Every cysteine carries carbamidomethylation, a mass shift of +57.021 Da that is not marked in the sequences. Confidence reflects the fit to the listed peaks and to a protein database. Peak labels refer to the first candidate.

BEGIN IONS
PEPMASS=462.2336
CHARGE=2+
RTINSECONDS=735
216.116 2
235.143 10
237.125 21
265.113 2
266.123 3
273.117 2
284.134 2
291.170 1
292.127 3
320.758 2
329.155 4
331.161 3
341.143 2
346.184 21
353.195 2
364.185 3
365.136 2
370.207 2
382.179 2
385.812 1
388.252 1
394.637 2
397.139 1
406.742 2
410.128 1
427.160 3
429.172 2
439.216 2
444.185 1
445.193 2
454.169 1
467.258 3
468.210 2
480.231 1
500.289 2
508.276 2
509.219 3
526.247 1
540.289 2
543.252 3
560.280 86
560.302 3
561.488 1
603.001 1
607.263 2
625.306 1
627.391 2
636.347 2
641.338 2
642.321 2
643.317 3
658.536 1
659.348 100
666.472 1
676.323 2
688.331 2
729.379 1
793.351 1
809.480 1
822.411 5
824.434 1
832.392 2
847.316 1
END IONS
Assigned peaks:
- 346.184: y3 +NGR
- 560.280: y5 +VD
- 659.348: y6 +V
- 822.411: y7 +Y
- 364.185: b3 +TYV
- 329.155: y3-NH3
- 444.185: y4-NH3
- 543.252: y5-NH3
- 641.338: y6-H2O
- 642.321: y6-NH3
- 237.125: a2
Putative peptide: TYVVDNGR (firm, 99%)
Elemental formula: C39H62N12O14 | Calculated mass: 922.4508 Da | Precursor mass error: +1.9 ppm | Share of listed intensity explained: 70% | Cleavages seen: 4 of 7 | Protein's organism: Brucella abortus

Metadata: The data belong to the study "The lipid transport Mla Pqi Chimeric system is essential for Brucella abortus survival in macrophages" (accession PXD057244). The sample was taken from Brucella abortus. Sample conditions: material: cell lysate; extract: Strep-tag affinity pull-down of MpcA (MagStrep XT beads). The sample was digested using trypsin. Spectra from timsTOF Pro.